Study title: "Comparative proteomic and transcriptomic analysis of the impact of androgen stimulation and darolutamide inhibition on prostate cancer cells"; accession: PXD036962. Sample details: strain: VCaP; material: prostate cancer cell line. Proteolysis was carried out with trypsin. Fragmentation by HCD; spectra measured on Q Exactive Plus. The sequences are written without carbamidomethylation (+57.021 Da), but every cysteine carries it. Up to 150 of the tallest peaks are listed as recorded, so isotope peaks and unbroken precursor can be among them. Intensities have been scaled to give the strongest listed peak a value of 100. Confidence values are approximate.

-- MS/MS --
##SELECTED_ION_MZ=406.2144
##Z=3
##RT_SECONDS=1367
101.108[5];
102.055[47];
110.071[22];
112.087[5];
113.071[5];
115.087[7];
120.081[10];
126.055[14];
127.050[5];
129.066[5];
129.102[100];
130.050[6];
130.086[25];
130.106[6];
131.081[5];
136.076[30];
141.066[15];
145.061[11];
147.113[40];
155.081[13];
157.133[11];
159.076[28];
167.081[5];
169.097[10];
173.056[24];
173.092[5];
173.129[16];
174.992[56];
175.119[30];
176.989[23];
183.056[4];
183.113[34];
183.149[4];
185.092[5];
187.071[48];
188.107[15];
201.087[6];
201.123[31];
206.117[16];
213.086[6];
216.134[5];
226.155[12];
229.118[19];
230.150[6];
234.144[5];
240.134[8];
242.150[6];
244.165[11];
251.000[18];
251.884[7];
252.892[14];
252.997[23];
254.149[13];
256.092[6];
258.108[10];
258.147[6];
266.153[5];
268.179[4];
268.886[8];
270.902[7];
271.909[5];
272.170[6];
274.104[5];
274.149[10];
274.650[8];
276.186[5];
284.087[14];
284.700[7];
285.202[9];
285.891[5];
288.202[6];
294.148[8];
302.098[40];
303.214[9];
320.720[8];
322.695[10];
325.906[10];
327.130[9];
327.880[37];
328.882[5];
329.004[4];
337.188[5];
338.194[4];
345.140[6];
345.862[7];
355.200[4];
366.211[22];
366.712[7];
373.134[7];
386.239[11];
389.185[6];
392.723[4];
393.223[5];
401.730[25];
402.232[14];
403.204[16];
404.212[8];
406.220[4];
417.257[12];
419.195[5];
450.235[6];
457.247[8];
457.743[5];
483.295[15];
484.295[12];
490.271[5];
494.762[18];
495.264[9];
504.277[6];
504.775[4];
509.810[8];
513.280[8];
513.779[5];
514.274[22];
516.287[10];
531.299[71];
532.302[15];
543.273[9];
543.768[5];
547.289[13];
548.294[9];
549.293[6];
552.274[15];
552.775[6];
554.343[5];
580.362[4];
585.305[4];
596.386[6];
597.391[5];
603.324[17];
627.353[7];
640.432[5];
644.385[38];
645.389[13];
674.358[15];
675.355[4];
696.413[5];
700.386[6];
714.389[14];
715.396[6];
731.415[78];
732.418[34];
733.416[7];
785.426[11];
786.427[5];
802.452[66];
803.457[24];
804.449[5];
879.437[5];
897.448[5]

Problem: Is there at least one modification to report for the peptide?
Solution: No, nothing to report.

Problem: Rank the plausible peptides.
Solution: LDGEASINNRK
Assignment confidence: firm, 99%
Not ruled out: none

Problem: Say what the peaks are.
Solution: immonium K (101.108) | immonium E (102.055) | immonium R-NH3 (112.087) | y1-H2O (129.102) | y1-NH3 (130.086) | y1-H2O iso1 (130.106) | y1 (147.113) | a2 (201.123) | b2 (229.118) | int(GEA) (258.108) | a3 (258.147) | y4^2 (266.153) | int(DGE-H2O) (284.087) | y2-H2O (285.202) | int(DGE) (302.098) | y2 (303.214) | y5^2 (322.695) | int(GEAS) (345.140) | y6^2 (366.211) | y6^2 iso1 (366.712) | int(DGEA) (373.134) | y7-H2O^2 (392.723) | y7^2 (401.730) | y7^2 iso1 (402.232) | y3 (417.257) | y8-H2O^2 (457.247) | y8-NH3^2 (457.743) | y9^2 (494.762) | y9^2 iso1 (495.264) | y4-NH3 (514.274) | y4 (531.299) | y4 iso1 (532.302) | y10-H2O^2 (543.273) | y10-NH3^2 (543.768) | y10^2 (552.274) | y10^2 iso1 (552.775) | y5-NH3 (627.353) | y5 (644.385) | y5 iso1 (645.389) | y6-NH3 (714.389) | y6-NH3 iso1 (715.396) | y6 (731.415) | y6 iso1 (732.418) | y6 iso2 (733.416) | y7-NH3 (785.426) | y7-NH3 iso1 (786.427) | y7 (802.452) | y7 iso1 (803.457)

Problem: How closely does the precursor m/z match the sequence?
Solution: The calculated value is m/z 406.2142, and the resulting error is +0.5 ppm.

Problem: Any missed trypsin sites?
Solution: The enzyme failed to cut after R10, giving a count of 1.

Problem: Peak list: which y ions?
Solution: y1, y2, y3, y4, y5, y6, y7, y9 and y10.